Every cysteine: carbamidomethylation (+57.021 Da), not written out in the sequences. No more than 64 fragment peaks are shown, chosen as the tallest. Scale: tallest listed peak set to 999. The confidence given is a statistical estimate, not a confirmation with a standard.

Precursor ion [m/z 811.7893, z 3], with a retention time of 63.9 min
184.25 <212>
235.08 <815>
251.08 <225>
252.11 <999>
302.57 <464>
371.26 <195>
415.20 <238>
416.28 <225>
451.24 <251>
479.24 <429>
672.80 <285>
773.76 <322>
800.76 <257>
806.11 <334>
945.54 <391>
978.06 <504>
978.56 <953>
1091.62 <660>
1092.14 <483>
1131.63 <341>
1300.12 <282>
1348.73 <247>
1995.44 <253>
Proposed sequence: NHGGIPLIEKDKWSLTLDGLVK [60%]
Measured neutral mass: 2432.346 Da
Peak assignments:
m/z 235.08: b2-NH3
m/z 252.11: b2
m/z 416.28: y4
m/z 479.24: b5
m/z 806.11: parent-NH3+++
m/z 945.54: y9
m/z 978.06: y17++
m/z 1091.62: y20++
m/z 1131.63: y10

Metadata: In terms of species, the sample is from Aspergillus brasiliensis CBS 101740. For digestion, trypsin was used. The experiment used Q Exactive HF as its mass spectrometer.